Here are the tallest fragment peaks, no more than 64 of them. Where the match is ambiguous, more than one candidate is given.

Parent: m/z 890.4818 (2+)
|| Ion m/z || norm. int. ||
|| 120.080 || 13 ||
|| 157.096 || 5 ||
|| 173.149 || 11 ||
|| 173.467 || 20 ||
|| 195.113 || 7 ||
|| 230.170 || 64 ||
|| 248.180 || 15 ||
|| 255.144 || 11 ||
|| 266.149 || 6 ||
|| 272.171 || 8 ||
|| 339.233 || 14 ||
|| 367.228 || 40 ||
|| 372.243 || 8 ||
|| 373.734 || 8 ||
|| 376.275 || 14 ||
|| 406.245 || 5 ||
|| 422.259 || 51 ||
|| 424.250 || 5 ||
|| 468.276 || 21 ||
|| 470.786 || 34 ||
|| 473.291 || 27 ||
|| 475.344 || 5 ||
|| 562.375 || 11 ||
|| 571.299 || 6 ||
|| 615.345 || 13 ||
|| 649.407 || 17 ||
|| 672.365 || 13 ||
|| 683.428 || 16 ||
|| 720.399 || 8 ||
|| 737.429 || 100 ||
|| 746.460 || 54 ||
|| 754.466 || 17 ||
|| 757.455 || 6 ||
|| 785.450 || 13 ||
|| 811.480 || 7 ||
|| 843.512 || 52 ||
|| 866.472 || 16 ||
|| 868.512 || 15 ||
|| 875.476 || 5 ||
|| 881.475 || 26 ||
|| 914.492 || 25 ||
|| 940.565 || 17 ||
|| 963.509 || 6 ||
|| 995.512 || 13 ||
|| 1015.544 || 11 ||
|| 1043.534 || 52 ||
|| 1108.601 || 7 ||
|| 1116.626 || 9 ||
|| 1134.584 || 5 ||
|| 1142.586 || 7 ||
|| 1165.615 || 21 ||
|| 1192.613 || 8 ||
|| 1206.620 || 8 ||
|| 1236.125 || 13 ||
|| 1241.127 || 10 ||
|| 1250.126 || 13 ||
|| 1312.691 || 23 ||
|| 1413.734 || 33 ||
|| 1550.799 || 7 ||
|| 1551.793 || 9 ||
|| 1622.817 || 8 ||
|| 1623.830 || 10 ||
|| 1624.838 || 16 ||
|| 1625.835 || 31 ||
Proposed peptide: [+229.1629]-HTFGLEEPPAISPR
Confidence: 0.99
Chemical formula: C78[13C]4H127N20[15N]O23 | Matched intensity: 49% | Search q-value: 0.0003 | Protein match: ATP-dependent RNA helicase (CTHT_0033080, G0S5I5) | Residues whose order the peaks leave open: P8-S12, P13-R14
Ions assigned: 737.429 is y7 | 230.170 is cleaved tag | 1043.534 is b7 | 367.228 is b1 | 1413.734 is y13 | 881.475 is parent-H2O 2+ | 914.492 is b6 | 1312.691 is y12 | 1165.615 is y11 | 468.276 is b2 | 866.472 is y8 | 339.233 is a1 | 120.080 is imm. F | 785.450 is b5 | 995.512 is y9 | 615.345 is b3 | 672.365 is b4 | 255.144 is y2-NH3 | 1015.544 is a7 | 272.171 is y2 | 720.399 is y7-NH3 | 1108.601 is y10 | 195.113 is int(PP) | 757.455 is a5 | 266.149 is int(PPA)

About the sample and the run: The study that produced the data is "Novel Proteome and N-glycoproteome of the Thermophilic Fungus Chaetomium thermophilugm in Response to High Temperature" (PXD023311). Species: Thermochaetoides thermophila. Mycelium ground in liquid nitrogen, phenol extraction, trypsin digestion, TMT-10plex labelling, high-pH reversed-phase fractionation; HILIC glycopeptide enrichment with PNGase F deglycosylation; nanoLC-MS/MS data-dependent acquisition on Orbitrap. Sample details: strain: CGMCC 3.17990; material: mycelium; medium: CCM medium; time: 3 days growth; temperature: 30, 50 and 55 °C mixed in one TMT set; fraction: 18. Proteins were digested with trypsin. Instrument used: Q Exactive Plus. Fragmentation used: HCD.